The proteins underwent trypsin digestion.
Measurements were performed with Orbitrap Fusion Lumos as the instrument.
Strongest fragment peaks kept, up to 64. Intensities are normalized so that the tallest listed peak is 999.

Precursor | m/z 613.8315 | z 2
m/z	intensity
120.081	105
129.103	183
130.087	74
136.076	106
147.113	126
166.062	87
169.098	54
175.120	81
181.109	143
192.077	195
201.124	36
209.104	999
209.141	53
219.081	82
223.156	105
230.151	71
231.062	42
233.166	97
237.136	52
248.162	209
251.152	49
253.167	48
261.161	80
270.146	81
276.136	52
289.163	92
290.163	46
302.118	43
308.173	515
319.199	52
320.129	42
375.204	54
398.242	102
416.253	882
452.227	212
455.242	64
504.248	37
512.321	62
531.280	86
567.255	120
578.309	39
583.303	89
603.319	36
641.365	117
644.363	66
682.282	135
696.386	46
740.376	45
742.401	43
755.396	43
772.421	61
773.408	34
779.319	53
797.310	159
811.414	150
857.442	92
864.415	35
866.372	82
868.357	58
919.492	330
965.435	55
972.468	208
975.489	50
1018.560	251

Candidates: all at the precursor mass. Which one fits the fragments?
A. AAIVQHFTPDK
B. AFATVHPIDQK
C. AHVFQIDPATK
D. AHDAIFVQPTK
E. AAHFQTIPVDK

Final answer: C, AHVFQIDPATK. Per candidate, the matched b and y ions number 2 for A, 2 for B, 16 for C, 5 for D and 2 for E.

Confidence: near certain, 99%
Fragment annotation:
- 147.11: y1
- 248.16: y2
- 319.20: y3
- 416.25: y4
- 531.28: y5
- 644.36: y6
- 772.42: y7
- 919.49: y8
- 1018.56: y9
- 578.31: y10++
- 209.10: b2
- 308.17: b3
- 455.24: b4
- 583.30: b5
- 696.39: b6
- 811.41: b7
- 129.10: y1-H2O
- 130.09: y1-NH3
- 230.15: y2-H2O
- 398.24: y4-H2O
- 755.40: y7-NH3
- 290.16: b3-H2O
- 181.11: a2
- 169.10: internal PA
- 209.14: internal HV-CO
- 237.14: internal HV
- 270.15: internal PAT
- 276.14: internal FQ
- 375.20: internal VFQ
- 504.25: internal FQID
- 120.08: immonium F
Likely co-fragmented peptide: IRLEETDDADDDYGGR/3 at m/z 613.94, with y1 175.12, y3 289.16, y4 452.23, b4 512.32, y5 567.26, b5 641.37, y6 682.28, y7 797.31, b7 857.44, b8 972.47